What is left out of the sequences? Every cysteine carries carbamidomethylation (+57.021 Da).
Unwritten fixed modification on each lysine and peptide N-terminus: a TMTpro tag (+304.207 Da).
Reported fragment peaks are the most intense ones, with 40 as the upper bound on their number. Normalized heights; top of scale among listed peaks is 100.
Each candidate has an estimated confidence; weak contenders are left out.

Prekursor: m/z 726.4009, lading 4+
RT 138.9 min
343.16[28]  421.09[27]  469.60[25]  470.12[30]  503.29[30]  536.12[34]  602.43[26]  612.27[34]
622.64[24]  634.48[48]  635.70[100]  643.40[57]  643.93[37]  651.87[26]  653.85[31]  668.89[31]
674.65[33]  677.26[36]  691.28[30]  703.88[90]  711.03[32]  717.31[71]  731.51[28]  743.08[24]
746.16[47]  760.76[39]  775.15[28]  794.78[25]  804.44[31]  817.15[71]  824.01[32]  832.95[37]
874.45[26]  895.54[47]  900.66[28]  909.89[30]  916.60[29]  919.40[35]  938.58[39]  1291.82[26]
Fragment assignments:
703.88 → y9++
469.60 → y9+++
760.76 → y10++ +I
817.15 → y11++ +L
874.45 → y12++ +D
622.64 → b3 +FGI
895.54 → b5 +IC
938.58 → b13++
Candidates, best first:
#1 FGIICMEDLIHEIYTVGKR: good
PTMs: only the fixed ones
Formula: C119[13C]14H214N28[15N]4O35S2
Error: +0.1 ppm
Intensity explained: 24%
Bond coverage: 7 of 18
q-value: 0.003
Protein match: Large ribosomal subunit protein uL30 (Rpl7, P14148)
Organism: Mus musculus
Order not fixed by the main ion series: F1-I3, I4-C5, M6-E7, H11-I13, Y14-R19

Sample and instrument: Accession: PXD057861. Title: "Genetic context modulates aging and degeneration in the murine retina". The sample was taken from Mus musculus. Enzymatic digestion was performed using trypsin. The spectra come from Orbitrap Eclipse, and fragmentation was by CID. Fragments were measured at unit resolution, so match them within 0.5 m/z.